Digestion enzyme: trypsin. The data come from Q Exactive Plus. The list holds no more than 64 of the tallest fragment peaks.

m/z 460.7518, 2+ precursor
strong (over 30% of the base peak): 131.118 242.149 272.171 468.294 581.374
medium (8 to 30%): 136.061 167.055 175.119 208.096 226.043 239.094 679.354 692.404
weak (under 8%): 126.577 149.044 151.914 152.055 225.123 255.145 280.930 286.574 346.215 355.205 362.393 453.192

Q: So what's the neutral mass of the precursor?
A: 919.489 Da, where the mass equals 2 times (m/z − 1.00728).

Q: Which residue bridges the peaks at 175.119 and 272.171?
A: A gap of 97.052 fits proline (P), residue mass 97.053.

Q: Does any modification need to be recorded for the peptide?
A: The answer is yes: phosphorylation on T5.

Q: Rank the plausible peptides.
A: LQILT(+79.97)PR, very strong

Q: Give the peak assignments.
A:
ion	m/z
y2	272.171
y5-98	581.374
y4-98	468.294
b2	242.149
y5	679.354
y1	175.119
b2-17	225.123
y3-98	355.205
y3	453.192
y2-17	255.145

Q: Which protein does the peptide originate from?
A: Zinc finger protein 185 (ZNF185, O15231), residues 285 to 291.

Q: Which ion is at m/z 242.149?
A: The peak at m/z 242.149 belongs to b2, i.e. the first 2 residues (LQ), charge 1+.

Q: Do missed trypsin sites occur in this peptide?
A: Missed cleavages: none.